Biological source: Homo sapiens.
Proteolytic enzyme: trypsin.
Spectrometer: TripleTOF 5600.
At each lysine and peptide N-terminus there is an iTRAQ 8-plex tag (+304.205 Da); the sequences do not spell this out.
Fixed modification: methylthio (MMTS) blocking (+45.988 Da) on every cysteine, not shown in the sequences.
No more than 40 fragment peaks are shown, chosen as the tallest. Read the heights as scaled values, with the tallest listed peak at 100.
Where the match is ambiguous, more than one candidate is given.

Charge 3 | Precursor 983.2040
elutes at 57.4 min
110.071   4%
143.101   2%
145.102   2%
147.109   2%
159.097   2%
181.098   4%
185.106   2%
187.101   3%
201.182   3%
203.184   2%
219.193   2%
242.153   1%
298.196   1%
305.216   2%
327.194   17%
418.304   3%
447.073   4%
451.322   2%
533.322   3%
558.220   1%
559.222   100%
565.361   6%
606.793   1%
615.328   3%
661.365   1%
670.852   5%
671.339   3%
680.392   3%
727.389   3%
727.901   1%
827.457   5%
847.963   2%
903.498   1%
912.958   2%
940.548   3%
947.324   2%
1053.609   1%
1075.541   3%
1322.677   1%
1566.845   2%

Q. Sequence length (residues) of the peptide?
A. Length: 20 residues.

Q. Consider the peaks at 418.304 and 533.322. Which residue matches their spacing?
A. Here the gap is 115.018, a match for aspartate (D) with its residue mass of 115.027.

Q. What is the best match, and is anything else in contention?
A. IDQLEGDHQLIQEALIFDNK
Assignment confidence: 0.99

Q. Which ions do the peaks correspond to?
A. y2 = 565.361 | y4 = 827.457 | b9++ = 670.852 | imm(H) = 110.071 | b2 = 533.322 | b1 = 418.304 | y5 = 940.548 | y3 = 680.392 | b10++ = 727.389 | b7 = 1075.541 | y1 = 451.322 | b11 = 1566.845 | intact tag = 305.216 | b12++ = 847.963 | b9-H2O = 1322.677 | b5 = 903.498 | y6 = 1053.609

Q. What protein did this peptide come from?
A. Alpha-actinin-1 (ACTN1, P12814), residues 685 to 704.

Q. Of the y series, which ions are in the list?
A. y1, y2, y3, y4, y5 and y6.

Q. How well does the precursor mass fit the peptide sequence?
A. Calculated m/z 983.2043 implies an error of -0.4 ppm.